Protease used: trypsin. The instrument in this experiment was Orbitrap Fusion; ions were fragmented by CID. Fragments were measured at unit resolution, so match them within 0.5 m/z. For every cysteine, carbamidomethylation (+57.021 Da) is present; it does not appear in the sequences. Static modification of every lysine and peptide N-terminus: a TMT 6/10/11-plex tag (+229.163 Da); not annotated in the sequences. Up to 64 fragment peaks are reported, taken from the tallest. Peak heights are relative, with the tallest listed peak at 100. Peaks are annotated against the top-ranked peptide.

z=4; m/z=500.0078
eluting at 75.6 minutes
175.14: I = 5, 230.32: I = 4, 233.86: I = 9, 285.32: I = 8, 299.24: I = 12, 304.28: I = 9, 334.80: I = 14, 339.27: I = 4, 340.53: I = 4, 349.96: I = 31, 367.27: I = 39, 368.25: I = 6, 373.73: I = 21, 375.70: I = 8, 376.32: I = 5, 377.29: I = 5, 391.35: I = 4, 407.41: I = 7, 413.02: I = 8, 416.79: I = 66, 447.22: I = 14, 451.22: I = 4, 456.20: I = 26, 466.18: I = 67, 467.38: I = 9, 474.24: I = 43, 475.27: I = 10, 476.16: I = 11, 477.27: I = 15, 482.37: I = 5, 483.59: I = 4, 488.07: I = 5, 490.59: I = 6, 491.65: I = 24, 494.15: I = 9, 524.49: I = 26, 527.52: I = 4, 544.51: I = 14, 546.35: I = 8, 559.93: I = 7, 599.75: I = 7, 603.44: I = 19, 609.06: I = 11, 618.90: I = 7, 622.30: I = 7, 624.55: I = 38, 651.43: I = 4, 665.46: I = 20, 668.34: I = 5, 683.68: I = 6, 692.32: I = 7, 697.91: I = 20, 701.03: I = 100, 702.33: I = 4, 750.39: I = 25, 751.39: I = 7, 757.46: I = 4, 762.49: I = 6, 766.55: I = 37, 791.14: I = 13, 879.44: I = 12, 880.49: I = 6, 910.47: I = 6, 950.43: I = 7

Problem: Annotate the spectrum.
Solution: 175.14 (y1) | 233.86 (b2²⁺) | 299.24 (b3²⁺) | 304.28 (y2) | 334.80 (b4²⁺) | 339.27 (a1) | 349.96 (b7³⁺) | 367.27 (b1) | 368.25 (b1 iso1) | 373.73 (b8³⁺) | 375.70 (y6²⁺) | 391.35 (b5²⁺) | 416.79 (b9³⁺) | 456.20 (y4-H2O or b6²⁺) | 466.18 (b2) | 467.38 (b2 iso1) | 474.24 (y4) | 475.27 (y4 iso1) | 476.16 (y8²⁺) | 524.49 (b7²⁺) | 544.51 (y9²⁺ or y14³⁺) | 559.93 (b8²⁺) | 603.44 (y5) | 609.06 (y10²⁺) | 624.55 (b9²⁺) | 665.46 (y11²⁺) | 668.34 (b4) | 697.91 (b10²⁺) | 701.03 (y12²⁺) | 750.39 (y6) | 751.39 (y6 iso1) | 762.49 (b11²⁺) | 766.55 (y13²⁺) | 791.14 (b12²⁺) | 879.44 (y7) | 880.49 (y7 iso1) | 910.47 (b6) | 950.43 (y8)

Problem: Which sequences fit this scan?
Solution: {"HVMAIEHAEFEGIER": 0.99}

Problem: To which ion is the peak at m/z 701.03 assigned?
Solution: At m/z 701.03: y12²⁺, corresponding to the last 12 residues (AIEHAEFEGIER), charge 2+.

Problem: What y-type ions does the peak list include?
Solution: y1, y2, y4, y5, y6, y7, y8, y10, y11, y12 and y13.